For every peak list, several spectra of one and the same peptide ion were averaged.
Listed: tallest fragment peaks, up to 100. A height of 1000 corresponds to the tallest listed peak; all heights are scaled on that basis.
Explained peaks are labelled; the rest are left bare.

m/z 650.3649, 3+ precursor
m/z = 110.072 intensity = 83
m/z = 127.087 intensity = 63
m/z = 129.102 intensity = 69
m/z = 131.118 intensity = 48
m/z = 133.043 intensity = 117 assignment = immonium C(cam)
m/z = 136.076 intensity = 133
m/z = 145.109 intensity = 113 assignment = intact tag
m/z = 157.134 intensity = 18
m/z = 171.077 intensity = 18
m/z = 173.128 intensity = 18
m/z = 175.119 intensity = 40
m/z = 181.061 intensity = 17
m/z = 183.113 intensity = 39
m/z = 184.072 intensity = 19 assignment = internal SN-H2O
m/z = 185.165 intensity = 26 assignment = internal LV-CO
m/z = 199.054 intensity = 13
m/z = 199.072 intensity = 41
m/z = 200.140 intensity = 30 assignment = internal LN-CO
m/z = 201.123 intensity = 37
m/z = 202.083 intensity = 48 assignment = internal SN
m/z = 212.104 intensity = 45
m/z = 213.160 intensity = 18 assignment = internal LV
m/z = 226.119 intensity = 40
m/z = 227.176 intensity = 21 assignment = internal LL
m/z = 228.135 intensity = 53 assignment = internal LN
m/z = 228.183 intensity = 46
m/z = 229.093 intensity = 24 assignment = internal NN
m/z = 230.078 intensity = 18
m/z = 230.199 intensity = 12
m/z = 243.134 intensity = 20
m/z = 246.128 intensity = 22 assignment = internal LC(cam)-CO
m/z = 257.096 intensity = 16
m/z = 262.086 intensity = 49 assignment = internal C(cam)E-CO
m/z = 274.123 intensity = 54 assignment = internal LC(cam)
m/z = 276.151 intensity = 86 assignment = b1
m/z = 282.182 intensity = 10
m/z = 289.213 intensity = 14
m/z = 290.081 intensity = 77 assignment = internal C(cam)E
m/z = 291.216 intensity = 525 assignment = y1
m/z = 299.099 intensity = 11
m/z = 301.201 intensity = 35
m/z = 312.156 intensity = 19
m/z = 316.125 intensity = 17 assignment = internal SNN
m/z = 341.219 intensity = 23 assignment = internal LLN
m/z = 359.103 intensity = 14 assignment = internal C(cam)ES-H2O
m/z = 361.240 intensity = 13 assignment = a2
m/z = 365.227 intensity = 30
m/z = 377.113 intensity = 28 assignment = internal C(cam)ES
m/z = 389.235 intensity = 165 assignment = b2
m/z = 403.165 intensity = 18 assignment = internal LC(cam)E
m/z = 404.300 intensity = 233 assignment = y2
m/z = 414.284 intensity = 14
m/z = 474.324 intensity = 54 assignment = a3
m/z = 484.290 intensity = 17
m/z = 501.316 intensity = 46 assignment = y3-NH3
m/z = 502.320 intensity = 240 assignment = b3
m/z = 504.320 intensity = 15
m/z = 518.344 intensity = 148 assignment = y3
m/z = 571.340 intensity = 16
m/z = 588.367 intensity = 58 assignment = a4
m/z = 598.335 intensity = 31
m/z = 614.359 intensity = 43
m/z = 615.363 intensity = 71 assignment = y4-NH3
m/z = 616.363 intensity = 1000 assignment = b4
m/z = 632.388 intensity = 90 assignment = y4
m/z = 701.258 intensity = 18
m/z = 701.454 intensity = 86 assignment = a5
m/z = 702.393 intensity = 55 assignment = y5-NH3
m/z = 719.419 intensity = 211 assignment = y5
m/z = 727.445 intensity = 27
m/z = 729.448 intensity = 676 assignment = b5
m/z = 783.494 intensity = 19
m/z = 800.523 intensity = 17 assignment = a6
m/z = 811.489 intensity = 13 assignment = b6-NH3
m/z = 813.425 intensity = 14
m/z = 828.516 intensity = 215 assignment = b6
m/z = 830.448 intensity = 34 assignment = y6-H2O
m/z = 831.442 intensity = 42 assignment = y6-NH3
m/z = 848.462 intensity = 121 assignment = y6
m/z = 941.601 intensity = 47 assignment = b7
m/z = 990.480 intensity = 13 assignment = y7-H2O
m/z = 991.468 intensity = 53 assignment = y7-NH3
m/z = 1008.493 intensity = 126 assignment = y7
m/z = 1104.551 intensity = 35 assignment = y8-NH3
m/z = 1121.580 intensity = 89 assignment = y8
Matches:
* (itraq4)-MLLNLVLC(cam)ESNNLK(itraq4) - confident
Modifications: an iTRAQ 4-plex tag on the N-terminus, carbamidomethylation on C8 and an iTRAQ 4-plex tag on K14
Chemical formula: C79[13C]6H149N21[15N]2O24S2
Intensity explained: 82%
Bond coverage: 13 of 13

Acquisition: This sample is of Plasmodium falciparum origin. Fragment ions were generated by HCD.